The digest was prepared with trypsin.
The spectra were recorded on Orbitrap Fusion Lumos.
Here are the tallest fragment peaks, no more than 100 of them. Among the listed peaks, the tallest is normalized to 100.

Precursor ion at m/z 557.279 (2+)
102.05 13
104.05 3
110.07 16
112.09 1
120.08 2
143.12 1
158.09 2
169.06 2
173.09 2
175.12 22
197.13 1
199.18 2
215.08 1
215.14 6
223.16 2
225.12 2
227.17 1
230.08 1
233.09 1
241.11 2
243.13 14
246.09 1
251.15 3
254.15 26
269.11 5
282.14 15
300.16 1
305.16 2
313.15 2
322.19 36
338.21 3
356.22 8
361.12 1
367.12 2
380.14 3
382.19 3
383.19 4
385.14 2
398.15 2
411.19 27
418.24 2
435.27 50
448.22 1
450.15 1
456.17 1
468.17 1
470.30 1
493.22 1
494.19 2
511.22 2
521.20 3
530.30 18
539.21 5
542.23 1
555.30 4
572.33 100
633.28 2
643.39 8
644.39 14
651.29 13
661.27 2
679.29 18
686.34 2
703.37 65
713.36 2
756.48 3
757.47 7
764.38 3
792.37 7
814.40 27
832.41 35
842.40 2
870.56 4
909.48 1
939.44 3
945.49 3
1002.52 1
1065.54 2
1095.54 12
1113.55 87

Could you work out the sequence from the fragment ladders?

The precursor's neutral mass is 1112.543 Da, given m/z 557.279 and charge 2+.

y series, read from the C-terminus, starting from water plus a proton (19.018):
y1 175.12: +156.10 = R
y2 322.19: +147.07 = F
y3 435.27: +113.08 = L/I
y4 572.33: +137.06 = H
y5 703.37: +131.04 = M
y6 832.41: +129.04 = E
y7 945.49: +113.08 = L/I
y8 1002.52: +57.03 = G
Between the last y ion and the whole peptide (MH+): 111.03 = a gap, left open

From the N-terminus, the b series, with one proton (1.007) as its origin:
b(n) 169.06: +168.05 = a gap, left open
b(n) 282.14: +113.08 = L/I
b(n) 411.19: +129.05 = E
b(n) 542.23: +131.04 = M
b(n) 679.29: +137.06 = H
b(n) 792.37: +113.08 = L/I
b(n) 939.44: +147.07 = F
What is left from the last b ion to MH+ less water: 156.10 = R

What the steps support is <gap 111.03>GLEMHLFR; they leave the rest open. Each L may be isoleucine.

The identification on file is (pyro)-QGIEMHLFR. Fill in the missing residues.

(pyro)-Q weighs 111.032, for the gap of 111.03.
Peptide mass: 1112.544 Da (calculated).

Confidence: 99%
Ion assignments: 102.05 [immonium E], 104.05 [immonium M], 110.07 [immonium H], 112.09 [immonium R-NH3], 120.08 [immonium F], 158.09 [y(1)-NH3], 169.06 [b(2)], 175.12 [y(1)], 215.14 [internal-IE-CO], 223.16 [internal-HL-CO], 225.12 [internal-IE-H2O], 241.11 [internal-MH-CO], 243.13 [internal-IE], 251.15 [internal-HL], 254.15 [a(3)], 269.11 [internal-MH], 282.14 [b(3)], 305.16 [y(2)-NH3], 322.19 [y(2)], 380.14 [internal-EMH-H2O], 382.19 [internal-MHL], 383.19 [a(4)], 398.15 [internal-EMH], 411.19 [b(4)], 418.24 [y(3)-NH3], 435.27 [y(3)], 542.23 [b(5)], 555.30 [y(4)-NH3], 572.33 [y(4)], 651.29 [a(6)], 661.27 [b(6)-H2O], 679.29 [b(6)], 686.34 [y(5)-NH3], 703.37 [y(5)], 764.38 [a(7)], 792.37 [b(7)], 814.40 [y(6)-H2O], 832.41 [y(6)], 939.44 [b(8)], 945.49 [y(7)], 1002.52 [y(8)], 1113.55 [precursor]